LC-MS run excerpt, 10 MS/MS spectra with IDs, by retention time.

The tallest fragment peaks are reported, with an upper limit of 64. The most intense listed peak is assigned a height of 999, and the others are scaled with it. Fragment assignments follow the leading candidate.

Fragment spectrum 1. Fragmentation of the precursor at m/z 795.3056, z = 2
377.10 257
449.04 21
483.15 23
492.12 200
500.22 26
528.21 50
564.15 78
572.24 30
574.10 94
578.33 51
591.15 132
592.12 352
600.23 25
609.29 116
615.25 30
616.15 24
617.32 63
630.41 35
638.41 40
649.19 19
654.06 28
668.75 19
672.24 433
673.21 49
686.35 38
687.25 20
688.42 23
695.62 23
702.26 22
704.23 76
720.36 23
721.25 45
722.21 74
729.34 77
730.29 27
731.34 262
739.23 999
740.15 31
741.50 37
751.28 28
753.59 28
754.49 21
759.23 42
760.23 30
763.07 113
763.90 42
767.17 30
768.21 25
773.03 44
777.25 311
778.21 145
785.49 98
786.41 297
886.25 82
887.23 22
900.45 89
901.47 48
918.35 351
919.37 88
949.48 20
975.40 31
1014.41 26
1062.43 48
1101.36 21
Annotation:
- y4, 528.21
- y5, 615.25
- y6, 672.24
- y6 isotope, 673.21
- b7-H2O, 686.35
- b7, 704.23
- y7-H2O, 767.17
- y7, 785.49
- precursor-H2O²⁺, 786.41
- y8, 886.25
- y8 isotope, 887.23
- b9-H2O, 900.45
- b9, 918.35
- b9 isotope, 919.37
- b10, 975.40
- y9, 1014.41
- b11, 1062.43
- y10, 1101.36
Peptide call: AQSDSSQTLGSSM(+15.99)DC(+57.02) - confident, 99%
Mods: oxidation on M13 and carbamidomethylation on C15; Molecular formula: C58H96N18O30S2; Theoretical neutral mass: 1588.5981 Da; Measured neutral mass: 1588.597 Da

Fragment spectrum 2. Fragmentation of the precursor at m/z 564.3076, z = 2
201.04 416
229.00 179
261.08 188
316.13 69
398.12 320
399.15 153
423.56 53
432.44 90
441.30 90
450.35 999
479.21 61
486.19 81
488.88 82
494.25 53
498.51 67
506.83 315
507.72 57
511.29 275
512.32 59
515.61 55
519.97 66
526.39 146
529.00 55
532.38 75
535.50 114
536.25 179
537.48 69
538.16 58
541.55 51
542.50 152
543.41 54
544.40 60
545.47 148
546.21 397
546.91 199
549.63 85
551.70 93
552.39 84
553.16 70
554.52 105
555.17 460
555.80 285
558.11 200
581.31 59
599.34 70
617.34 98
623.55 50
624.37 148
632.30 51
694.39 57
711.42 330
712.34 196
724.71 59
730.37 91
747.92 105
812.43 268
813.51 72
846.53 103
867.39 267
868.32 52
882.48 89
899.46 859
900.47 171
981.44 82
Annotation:
- a2, 201.04
- b2, 229.00
- y2, 261.08
- b3, 316.13
- y3, 398.12
- y8²⁺, 450.35
- b5-H2O, 486.19
- y4-NH3, 494.25
- y9²⁺, 506.83
- y4, 511.29
- y4 isotope, 512.32
- precursor-H2O²⁺, 555.17
- b6-H2O, 599.34
- b6, 617.34
- y5, 624.37
- y6-NH3, 694.39
- y6, 711.42
- b7, 730.37
- y7, 812.43
- y7 isotope, 813.51
- b8, 867.39
- b8 isotope, 868.32
- y8-NH3, 882.48
- y8, 899.46
- y8 isotope, 900.47
- b9, 981.44
Peptide call: DISTSLIHNK - confident, 99%
Mods: none; Molecular formula: C48H82N14O17; Theoretical neutral mass: 1126.5982 Da; Measured neutral mass: 1126.601 Da

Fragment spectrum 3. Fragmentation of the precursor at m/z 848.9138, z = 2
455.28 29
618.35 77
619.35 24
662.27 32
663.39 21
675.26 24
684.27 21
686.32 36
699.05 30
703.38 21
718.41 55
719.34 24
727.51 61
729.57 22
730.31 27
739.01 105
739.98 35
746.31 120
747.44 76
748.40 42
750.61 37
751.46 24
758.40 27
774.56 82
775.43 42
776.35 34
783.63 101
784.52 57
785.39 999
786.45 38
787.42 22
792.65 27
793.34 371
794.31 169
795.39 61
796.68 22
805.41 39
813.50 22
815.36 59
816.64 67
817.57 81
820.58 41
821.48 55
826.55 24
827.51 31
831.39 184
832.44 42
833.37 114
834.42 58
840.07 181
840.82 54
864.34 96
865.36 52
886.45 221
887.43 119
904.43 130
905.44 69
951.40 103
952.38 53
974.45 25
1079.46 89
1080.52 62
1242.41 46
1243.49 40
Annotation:
- b5, 455.28
- b6, 618.35
- b6 isotope, 619.35
- b7, 675.26
- a8, 718.41
- b8, 746.31
- y8, 793.34
- y8 isotope, 794.31
- a9, 805.41
- b9-H2O, 815.36
- b9, 833.37
- b9 isotope, 834.42
- precursor-H2O²⁺, 840.07
- y9, 864.34
- y9 isotope, 865.36
- b10-H2O, 886.45
- b10, 904.43
- b10 isotope, 905.44
- y10, 951.40
- y10 isotope, 952.38
- y12, 1079.46
- y12 isotope, 1080.52
Peptide call: ALQAAYGASAPSM(+15.99)TSAAL - probable, 90%
Mods: oxidation on M13; Molecular formula: C72H117N19O26S; Theoretical neutral mass: 1695.8138 Da; Measured neutral mass: 1695.813 Da

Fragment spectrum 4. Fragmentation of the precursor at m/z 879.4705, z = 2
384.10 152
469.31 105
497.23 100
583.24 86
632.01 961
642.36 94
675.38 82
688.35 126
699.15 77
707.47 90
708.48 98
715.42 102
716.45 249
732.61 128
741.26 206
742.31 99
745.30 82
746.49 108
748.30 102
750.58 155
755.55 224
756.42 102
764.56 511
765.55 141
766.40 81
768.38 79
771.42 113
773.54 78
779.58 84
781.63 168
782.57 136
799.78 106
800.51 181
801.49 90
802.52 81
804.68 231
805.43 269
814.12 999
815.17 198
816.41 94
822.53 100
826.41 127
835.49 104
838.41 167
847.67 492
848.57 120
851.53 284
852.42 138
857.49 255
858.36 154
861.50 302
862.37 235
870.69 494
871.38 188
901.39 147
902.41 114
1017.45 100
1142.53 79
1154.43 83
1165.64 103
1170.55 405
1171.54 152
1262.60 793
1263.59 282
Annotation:
- b6, 642.36
- b7, 741.26
- b7 isotope, 742.31
- b15²⁺, 764.56
- y15²⁺, 781.63
- y8, 800.51
- y8 isotope, 801.49
- b16²⁺, 814.12
- y9, 857.49
- y9 isotope, 858.36
- precursor-H2O²⁺, 870.69
- b8, 901.39
- y10, 1017.45
- b11, 1142.53
Peptide call: VPVAKM(+15.99)VC(+57.02)GPSGSQLVL - confident, 99%
Mods: oxidation on M6 and carbamidomethylation on C8; Molecular formula: C76H132N20O23S2; Theoretical neutral mass: 1756.9216 Da; Measured neutral mass: 1756.926 Da

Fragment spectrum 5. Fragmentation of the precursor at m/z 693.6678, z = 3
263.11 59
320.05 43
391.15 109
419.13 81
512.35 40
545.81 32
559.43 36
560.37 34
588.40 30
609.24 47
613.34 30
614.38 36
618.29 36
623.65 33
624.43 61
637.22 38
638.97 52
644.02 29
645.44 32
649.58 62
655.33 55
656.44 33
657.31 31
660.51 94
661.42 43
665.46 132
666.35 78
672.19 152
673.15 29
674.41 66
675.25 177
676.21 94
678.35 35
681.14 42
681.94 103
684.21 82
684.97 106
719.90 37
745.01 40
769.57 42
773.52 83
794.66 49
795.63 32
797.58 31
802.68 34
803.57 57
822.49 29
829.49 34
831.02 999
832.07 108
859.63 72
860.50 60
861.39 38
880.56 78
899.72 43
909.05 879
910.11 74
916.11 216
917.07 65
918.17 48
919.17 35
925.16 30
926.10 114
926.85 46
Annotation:
- b2, 263.11
- b3, 320.05
- y3, 391.15
- b4, 419.13
- y10²⁺, 588.40
- y13²⁺, 745.01
- y14²⁺, 773.52
- y15²⁺, 831.02
- y16²⁺, 880.56
- y17²⁺, 909.05
Peptide call: DM(+15.99)GVN(+0.98)GLVTC(+57.02)SLTSHVPFK - probable, 95%
Mods: oxidation on M2, deamidation on N5 and carbamidomethylation on C10; Molecular formula: C89H143N23O30S2; Theoretical neutral mass: 2077.9813 Da; Measured neutral mass: 2077.982 Da

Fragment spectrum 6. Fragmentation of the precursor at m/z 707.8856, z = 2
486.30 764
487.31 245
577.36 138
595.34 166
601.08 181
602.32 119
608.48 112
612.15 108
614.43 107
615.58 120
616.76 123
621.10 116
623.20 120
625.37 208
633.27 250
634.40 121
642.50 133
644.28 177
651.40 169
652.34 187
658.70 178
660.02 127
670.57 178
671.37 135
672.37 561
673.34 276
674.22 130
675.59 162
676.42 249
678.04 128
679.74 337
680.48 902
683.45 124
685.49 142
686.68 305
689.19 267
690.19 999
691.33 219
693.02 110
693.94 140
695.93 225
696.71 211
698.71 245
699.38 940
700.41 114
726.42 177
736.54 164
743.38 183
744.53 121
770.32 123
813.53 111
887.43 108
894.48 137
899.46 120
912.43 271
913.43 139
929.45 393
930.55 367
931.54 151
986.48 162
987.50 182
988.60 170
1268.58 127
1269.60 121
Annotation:
- y4, 486.30
- y4 isotope, 487.31
- y5, 672.37
- y5 isotope, 673.34
- b7-NH3, 726.42
- b7, 743.38
- y7, 899.46
- b8-NH3, 912.43
- b8-NH3 isotope, 913.43
- b8, 929.45
- y8, 986.48
- b11, 1268.58
- b11 isotope, 1269.60
Peptide call: VSELSNIWPELK - confident, 99%
Mods: none; Molecular formula: C65H103N15O20; Theoretical neutral mass: 1413.7504 Da; Measured neutral mass: 1413.757 Da

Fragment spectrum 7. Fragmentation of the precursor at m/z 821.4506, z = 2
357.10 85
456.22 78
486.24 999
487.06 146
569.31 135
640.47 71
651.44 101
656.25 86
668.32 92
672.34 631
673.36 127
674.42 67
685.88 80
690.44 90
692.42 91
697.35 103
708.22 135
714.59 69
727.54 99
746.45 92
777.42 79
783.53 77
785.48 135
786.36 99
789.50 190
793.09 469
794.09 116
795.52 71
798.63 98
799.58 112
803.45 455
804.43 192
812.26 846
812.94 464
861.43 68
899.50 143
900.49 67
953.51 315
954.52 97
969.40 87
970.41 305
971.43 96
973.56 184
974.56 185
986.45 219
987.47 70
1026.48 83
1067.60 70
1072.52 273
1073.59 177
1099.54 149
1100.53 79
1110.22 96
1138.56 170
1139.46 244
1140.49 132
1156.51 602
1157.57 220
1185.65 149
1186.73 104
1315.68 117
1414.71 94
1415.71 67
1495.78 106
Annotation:
- y4, 486.24
- y4 isotope, 487.06
- b6, 656.25
- y5, 672.34
- y5 isotope, 673.36
- y6, 785.48
- precursor-H2O²⁺, 812.26
- y7, 899.50
- y7 isotope, 900.49
- b9-NH3, 953.51
- b9-NH3 isotope, 954.52
- y8-NH3, 969.40
- b9, 970.41
- b9 isotope, 971.43
- y8, 986.45
- y8 isotope, 987.47
- y9, 1099.54
- y9 isotope, 1100.53
- b10-H2O, 1138.56
- b10-NH3, 1139.46
- b10-NH3 isotope, 1140.49
- b10, 1156.51
- b10 isotope, 1157.57
- y11, 1315.68
- y12, 1414.71
- y12 isotope, 1415.71
- b13 or y13-H2O, 1495.78
Peptide call: QVVSELSNIWPELK - confident, 98%
Mods: none; Molecular formula: C75H120N18O23; Theoretical neutral mass: 1640.8774 Da; Measured neutral mass: 1640.887 Da

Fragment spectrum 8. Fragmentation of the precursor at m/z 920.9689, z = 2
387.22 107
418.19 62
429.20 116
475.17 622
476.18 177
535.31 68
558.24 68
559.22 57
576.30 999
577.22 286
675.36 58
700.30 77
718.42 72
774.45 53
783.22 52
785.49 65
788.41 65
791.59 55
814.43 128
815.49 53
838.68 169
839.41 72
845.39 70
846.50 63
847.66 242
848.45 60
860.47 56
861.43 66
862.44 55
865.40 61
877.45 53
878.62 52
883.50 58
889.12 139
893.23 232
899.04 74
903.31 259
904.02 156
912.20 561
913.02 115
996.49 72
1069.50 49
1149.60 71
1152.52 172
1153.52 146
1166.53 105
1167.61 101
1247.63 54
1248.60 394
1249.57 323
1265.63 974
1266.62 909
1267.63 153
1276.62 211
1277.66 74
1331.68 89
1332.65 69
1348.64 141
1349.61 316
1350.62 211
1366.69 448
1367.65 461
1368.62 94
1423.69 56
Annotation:
- b3, 429.20
- y4, 475.17
- y4 isotope, 476.18
- y5 or b4, 576.30
- y6, 675.36
- a6, 718.42
- y7, 788.41
- y8, 845.39
- b15²⁺, 847.66
- b7-H2O, 865.40
- b7, 883.50
- precursor-H2O²⁺, 912.20
- b8, 996.49
- b10-NH3, 1149.60
- y11, 1152.52
- y11 isotope, 1153.52
- b10, 1166.53
- b11-NH3, 1248.60
- b11-NH3 isotope, 1249.57
- y12, 1265.63
- y12 isotope, 1266.62
- b12-H2O, 1348.64
- b12, 1366.69
- b12 isotope, 1367.65
Peptide call: QNWFLGHLGLVTPTEE - confident, 99%
Mods: none; Molecular formula: C85H125N21O25; Theoretical neutral mass: 1839.9155 Da; Measured neutral mass: 1839.923 Da

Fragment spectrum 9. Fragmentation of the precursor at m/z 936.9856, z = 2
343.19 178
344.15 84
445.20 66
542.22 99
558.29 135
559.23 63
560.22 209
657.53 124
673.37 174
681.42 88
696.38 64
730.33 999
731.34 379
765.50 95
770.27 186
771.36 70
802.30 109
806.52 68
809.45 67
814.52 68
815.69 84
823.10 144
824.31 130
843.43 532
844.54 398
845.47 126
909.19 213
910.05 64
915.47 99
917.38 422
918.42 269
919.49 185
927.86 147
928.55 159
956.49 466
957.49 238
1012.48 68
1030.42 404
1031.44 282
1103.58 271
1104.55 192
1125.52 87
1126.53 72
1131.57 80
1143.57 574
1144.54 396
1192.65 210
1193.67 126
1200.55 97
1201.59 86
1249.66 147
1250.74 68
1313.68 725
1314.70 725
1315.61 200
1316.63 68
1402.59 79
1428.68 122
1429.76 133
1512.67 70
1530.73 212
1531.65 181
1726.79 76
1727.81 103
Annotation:
- y3, 343.19
- b3, 344.15
- b4, 445.20
- b5-H2O, 542.22
- y5, 558.29
- y5 isotope, 559.23
- b5, 560.22
- y12²⁺, 657.53
- y6, 673.37
- y7, 730.33
- y7 isotope, 731.34
- y14²⁺, 765.50
- b7, 770.27
- b7 isotope, 771.36
- y15²⁺, 823.10
- y8, 843.43
- b8, 917.38
- b8 isotope, 918.42
- precursor-H2O²⁺, 927.86
- y9, 956.49
- y9 isotope, 957.49
- b9-H2O, 1012.48
- b9, 1030.42
- b9 isotope, 1031.44
- y10, 1103.58
- y10 isotope, 1104.55
- b10-H2O, 1125.52
- b10, 1143.57
- b10 isotope, 1144.54
- b11, 1200.55
- b11 isotope, 1201.59
- y12, 1313.68
- y12 isotope, 1314.70
- b12, 1315.61
- b12 isotope, 1316.63
- b13, 1402.59
- y13, 1428.68
- y13 isotope, 1429.76
- b14, 1530.73
- b14 isotope, 1531.65
- b16, 1726.79
Peptide call: DIDTDPLFLLGDSQPVK - confident, 99%
Mods: none; Molecular formula: C84H133N19O29; Theoretical neutral mass: 1871.9517 Da; Measured neutral mass: 1871.957 Da

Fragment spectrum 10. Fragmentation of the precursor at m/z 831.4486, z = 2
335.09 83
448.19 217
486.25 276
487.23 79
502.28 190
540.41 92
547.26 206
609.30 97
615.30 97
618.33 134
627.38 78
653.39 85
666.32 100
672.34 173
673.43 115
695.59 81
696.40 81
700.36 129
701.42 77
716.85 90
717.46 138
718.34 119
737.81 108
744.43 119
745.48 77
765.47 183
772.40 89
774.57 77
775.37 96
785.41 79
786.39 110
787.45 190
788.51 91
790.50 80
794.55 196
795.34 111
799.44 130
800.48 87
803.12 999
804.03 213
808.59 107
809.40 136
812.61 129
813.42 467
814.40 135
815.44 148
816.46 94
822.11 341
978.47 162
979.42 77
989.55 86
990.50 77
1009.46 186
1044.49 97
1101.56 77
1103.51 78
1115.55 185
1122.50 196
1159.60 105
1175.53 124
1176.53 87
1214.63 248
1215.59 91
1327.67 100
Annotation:
- y2, 335.09
- y3, 448.19
- b5, 540.41
- y4, 547.26
- y5, 618.33
- b6, 653.39
- y6, 765.47
- precursor-H2O²⁺, 822.11
- y8, 1009.46
- b9, 1044.49
- b10, 1115.55
- y9, 1122.50
- b11, 1214.63
- b11 isotope, 1215.59
- b12, 1327.67
Peptide call: AELLILDEFAVLC(+57.02)R - confident, 99%
Mods: carbamidomethylation on C13; Molecular formula: C75H124N18O22S; Theoretical neutral mass: 1660.8858 Da; Measured neutral mass: 1660.883 Da

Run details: Conditions of this sample: run type: standard; material: synthetic tryptic peptide pool. Instrument and fragmentation method: Orbitrap Fusion ETD, CID. MS2 resolution: low (0.5 m/z tolerance). Material: synthetic peptides.